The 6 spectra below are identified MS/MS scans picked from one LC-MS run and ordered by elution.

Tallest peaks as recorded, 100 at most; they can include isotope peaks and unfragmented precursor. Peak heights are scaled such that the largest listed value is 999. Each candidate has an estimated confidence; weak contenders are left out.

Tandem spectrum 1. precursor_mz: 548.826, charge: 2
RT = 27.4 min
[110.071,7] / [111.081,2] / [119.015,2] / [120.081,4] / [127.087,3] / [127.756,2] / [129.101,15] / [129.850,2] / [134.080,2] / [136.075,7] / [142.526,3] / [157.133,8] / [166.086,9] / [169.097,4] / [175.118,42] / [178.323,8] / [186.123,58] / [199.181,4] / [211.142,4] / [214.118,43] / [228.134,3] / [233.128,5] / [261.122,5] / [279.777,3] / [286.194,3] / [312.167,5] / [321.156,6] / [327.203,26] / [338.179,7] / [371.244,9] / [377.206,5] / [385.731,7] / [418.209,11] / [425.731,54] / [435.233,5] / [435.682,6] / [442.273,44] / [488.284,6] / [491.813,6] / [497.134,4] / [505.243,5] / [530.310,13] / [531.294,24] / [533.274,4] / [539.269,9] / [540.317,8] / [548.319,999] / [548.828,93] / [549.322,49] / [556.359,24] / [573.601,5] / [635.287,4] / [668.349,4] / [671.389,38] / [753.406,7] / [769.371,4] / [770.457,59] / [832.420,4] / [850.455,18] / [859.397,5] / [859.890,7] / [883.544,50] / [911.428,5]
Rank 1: NVIVDGKPVR
Estimated probability: 99%
Chemical formula: C48H85N15O14; Cleavages seen: 7 of 9; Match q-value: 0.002; Stretches of unproven order: G6-K7, P8-V9
Annotated peaks: 175.118: y1, 186.123: a2, 214.118: b2, 327.203: b3, 371.244: y3, 385.731: y7(2+), 442.273: y8(2+), 491.813: y9(2+), 540.317: precursor-NH3(2+), 548.828: precursor(2+), 556.359: y5, 671.389: y6, 770.457: y7, 883.544: y8

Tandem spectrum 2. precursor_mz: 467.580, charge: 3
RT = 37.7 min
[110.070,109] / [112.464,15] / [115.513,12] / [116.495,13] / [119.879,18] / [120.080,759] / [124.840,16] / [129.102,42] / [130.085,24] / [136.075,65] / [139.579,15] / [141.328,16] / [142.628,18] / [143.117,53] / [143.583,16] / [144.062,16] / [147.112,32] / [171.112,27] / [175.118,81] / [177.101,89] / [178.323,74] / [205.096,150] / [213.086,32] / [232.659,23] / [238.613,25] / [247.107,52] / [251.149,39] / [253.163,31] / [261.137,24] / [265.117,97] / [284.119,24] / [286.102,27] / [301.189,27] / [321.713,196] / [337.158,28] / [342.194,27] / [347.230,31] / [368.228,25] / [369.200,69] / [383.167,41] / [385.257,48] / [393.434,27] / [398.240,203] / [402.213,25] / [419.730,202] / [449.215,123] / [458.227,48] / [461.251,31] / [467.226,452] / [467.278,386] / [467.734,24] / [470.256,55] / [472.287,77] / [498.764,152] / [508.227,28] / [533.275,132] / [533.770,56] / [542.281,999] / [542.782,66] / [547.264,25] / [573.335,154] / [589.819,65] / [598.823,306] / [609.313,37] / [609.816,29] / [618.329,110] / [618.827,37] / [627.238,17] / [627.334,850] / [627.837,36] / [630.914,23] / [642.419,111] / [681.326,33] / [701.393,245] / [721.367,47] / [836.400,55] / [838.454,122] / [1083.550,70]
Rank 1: FGISGTHQTSPIR
Estimated probability: 99%
Chemical formula: C61H97N19O19; Cleavages seen: 11 of 12; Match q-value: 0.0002; Stretches of unproven order: P11-I12
Annotated peaks: 110.070: imm(H), 120.080: imm(F), 143.117: GI-CO internal, 171.112: GI internal, 175.118: y1, 177.101: a2, 205.096: b2, 342.194: y6-H2O(2+), 368.228: y3-NH3, 383.167: SGTH internal, 385.257: y3, 419.730: y7(2+), 461.251: y8-H2O(2+), 470.256: y8(2+), 472.287: y4, 498.764: y9(2+), 533.275: y10-H2O(2+), 542.281: y10(2+), 542.782: y10(2+) iso1, 573.335: y5, 589.819: y11-H2O(2+), 598.823: y11(2+), 618.329: y12-H2O(2+), 618.827: y12-H2O(2+) iso1, 627.334: y12(2+), 627.837: y12(2+) iso1, 701.393: y6, 838.454: y7, 1083.550: y10

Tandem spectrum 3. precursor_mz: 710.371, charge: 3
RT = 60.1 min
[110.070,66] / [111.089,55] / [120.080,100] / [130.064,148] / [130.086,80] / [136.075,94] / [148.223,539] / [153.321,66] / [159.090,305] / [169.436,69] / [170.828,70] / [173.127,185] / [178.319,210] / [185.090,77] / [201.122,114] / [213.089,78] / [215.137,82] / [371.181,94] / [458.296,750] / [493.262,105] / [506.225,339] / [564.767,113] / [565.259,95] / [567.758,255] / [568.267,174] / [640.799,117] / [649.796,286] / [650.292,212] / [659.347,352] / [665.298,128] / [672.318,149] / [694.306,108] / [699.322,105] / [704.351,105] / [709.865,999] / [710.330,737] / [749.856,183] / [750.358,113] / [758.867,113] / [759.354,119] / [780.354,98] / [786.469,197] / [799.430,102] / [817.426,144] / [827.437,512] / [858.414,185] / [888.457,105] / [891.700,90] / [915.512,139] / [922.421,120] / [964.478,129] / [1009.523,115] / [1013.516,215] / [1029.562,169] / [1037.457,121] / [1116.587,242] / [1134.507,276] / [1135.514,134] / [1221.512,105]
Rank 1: LREPYPAWSNESQIPLTK
Estimated probability: 90%
Chemical formula: C97H149N25O29; Cleavages seen: 7 of 17; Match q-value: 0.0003; Stretches of unproven order: L1-Y5, P6-A7, S12-I14, P15-K18
Annotated peaks: 130.086: y1-NH3, 136.075: imm(Y), 159.090: imm(W), 458.296: y4, 659.347: b5, 672.318: b11(2+), 786.469: y7, 827.437: b7, 915.512: y8, 1013.516: b8, 1029.562: y9, 1116.587: y10

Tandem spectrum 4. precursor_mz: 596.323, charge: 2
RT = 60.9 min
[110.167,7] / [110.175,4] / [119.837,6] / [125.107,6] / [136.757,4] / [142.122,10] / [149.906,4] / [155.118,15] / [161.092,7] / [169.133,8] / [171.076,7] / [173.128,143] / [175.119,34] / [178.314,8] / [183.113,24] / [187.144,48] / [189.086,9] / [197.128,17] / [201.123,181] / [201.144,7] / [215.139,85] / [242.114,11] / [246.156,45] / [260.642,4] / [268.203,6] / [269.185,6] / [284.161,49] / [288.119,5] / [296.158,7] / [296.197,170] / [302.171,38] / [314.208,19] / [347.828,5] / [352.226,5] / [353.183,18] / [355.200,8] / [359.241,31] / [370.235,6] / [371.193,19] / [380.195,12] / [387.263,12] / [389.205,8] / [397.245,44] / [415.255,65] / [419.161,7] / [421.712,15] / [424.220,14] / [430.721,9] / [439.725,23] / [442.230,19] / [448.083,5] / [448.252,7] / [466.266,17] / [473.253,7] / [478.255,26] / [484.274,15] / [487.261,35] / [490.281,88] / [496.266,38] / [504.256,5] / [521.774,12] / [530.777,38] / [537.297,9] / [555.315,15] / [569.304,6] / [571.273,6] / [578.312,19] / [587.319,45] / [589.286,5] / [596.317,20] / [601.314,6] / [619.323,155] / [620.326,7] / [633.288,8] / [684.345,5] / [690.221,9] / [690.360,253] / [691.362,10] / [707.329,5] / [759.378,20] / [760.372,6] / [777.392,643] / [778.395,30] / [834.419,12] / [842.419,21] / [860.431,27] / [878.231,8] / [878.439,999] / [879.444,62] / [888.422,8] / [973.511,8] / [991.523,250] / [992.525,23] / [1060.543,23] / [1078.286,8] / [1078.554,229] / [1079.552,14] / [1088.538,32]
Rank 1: LSITSAEMLAR
Estimated probability: 99%
Chemical formula: C50H90N14O17S; Cleavages seen: 10 of 10; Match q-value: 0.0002; Stretches of unproven order: none
Annotated peaks: 161.092: TS-CO internal, 171.076: TS-H2O internal, 173.128: a2, 175.119: y1, 183.113: b2-H2O, 187.144: IT-CO internal, 189.086: TS internal, 197.128: IT-H2O internal, 201.123: b2, 215.139: IT internal, 246.156: y2, 284.161: SIT-H2O internal, 288.119: SAE internal, 296.197: b3-H2O, 302.171: SIT internal, 314.208: b3, 359.241: y3, 380.195: y7-H2O(2+), 387.263: a4, 389.205: SITS internal, 397.245: b4-H2O, 415.255: b4, 419.161: SAEM internal, 430.721: y8-H2O(2+), 439.725: y8(2+), 473.253: y4-NH3, 484.274: b5-H2O, 487.261: y9-H2O(2+), 490.281: y4, 496.266: y9(2+), 530.777: y10-H2O(2+), 555.315: b6-H2O, 587.319: precursor-H2O(2+), 601.314: y5-H2O, 619.323: y5, 620.326: y5 iso1, 690.360: y6, 691.362: y6 iso1, 759.378: y7-H2O, 760.372: y7-NH3, 777.392: y7, 778.395: y7 iso1, 860.431: y8-H2O, 878.439: y8, 879.444: y8 iso1, 973.511: y9-H2O, 991.523: y9, 992.525: y9 iso1, 1060.543: y10-H2O, 1078.554: y10, 1079.552: y10 iso1

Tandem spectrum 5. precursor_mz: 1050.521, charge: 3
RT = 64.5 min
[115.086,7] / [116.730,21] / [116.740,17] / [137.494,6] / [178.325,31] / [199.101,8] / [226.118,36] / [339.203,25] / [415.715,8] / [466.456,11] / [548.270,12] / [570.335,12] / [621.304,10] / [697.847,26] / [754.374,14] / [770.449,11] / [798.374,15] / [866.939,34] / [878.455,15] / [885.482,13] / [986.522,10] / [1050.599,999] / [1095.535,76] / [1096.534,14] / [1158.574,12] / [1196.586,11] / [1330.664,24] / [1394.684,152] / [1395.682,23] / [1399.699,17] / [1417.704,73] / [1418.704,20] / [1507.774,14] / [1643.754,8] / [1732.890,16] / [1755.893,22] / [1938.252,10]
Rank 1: RNSVISLDSADTASPQLPTTPSLSSSSTSSR
Estimated probability: 90%
Chemical formula: C128H217N39O53; Cleavages seen: 11 of 30; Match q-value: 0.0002; Stretches of unproven order: R1-I5, S6-L7, S9-D11, T12-A13, P15-Q16, P18-T19, P21-L23, S24-R31
Annotated peaks: 226.118: PQ internal, 339.203: PQL internal, 548.270: y11(2+), 570.335: b5, 621.304: b12-H2O(2+), 697.847: y14(2+), 754.374: y15(2+), 770.449: b7, 798.374: y8, 866.939: y17(2+), 878.455: b17(2+), 885.482: b8, 1095.535: y11, 1096.534: y11 iso1, 1158.574: b11, 1196.586: y12, 1330.664: b13, 1394.684: y14, 1395.682: y14 iso1, 1399.699: b14-H2O, 1417.704: b14, 1418.704: b14 iso1, 1507.774: y15, 1732.890: y17, 1755.893: b17

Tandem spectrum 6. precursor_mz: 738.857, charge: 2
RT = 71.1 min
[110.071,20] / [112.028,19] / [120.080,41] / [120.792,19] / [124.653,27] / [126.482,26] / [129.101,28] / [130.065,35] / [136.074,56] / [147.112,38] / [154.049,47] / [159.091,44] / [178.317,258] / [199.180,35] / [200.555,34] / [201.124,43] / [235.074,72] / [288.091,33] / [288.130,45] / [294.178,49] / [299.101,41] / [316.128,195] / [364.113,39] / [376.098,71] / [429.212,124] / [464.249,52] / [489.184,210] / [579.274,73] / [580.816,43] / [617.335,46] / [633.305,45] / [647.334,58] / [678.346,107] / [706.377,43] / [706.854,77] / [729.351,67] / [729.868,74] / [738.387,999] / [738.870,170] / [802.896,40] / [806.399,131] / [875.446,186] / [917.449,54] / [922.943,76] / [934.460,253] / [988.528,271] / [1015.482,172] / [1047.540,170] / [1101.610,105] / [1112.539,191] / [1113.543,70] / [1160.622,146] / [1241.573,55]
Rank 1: M[+15.9949]C[+125.0477]ILDIDTQGVK
Estimated probability: 90%
Chemical formula: C62H105N15O22S2; Cleavages seen: 5 of 11; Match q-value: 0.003; Stretches of unproven order: M1-C2, D5-I6, D7-V11
Annotated peaks: 129.101: y1-H2O, 147.112: y1, 376.098: b2, 489.184: b3, 647.334: y6, 706.854: precursor-CH4SO(2+), 875.446: y8, 988.528: y9, 1101.610: y10

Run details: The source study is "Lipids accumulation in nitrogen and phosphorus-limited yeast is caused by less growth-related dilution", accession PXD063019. The study's record names Yarrowia lipolytica and Rhodotorula toruloides. Sample details: strain: IFO0880; material: cells; method: label-free data-dependent acquisition, Orbitrap Fusion Lumos. The proteins had been digested by trypsin. Frag. method: HCD.